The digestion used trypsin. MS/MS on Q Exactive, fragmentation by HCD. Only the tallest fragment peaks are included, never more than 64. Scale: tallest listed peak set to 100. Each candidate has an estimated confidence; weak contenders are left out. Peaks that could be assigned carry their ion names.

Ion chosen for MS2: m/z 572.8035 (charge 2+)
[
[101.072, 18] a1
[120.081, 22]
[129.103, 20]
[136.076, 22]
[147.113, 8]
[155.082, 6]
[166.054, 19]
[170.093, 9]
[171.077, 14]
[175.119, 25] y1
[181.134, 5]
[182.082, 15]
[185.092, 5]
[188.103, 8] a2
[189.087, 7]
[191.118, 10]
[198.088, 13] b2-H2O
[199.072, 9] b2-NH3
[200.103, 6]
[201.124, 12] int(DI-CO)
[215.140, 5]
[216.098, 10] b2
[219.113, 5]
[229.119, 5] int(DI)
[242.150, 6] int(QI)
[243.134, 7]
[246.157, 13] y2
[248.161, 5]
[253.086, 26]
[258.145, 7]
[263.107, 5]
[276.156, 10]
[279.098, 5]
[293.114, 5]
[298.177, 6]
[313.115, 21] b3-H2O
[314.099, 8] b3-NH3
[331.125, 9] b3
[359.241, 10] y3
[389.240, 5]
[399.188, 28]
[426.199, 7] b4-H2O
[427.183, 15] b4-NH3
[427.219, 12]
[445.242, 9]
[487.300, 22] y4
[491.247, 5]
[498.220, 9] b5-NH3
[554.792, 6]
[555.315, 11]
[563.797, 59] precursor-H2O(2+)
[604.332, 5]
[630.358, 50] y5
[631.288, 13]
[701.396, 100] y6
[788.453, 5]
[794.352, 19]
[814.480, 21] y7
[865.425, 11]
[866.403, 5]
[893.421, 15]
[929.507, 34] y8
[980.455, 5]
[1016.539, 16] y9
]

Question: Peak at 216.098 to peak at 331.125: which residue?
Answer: Gap 115.027: aspartate (D), residue mass 115.027.

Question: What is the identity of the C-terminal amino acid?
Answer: Arginine (R).

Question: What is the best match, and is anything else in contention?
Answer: QSDIAE[Methyl]QIAR (good, 90%)

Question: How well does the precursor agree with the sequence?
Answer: That is an error of +3.5 ppm, since the calculated m/z is 572.8015.

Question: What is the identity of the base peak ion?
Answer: The peak at m/z 701.396 belongs to y6, i.e. the last 6 residues (AEQIAR), charge 1+.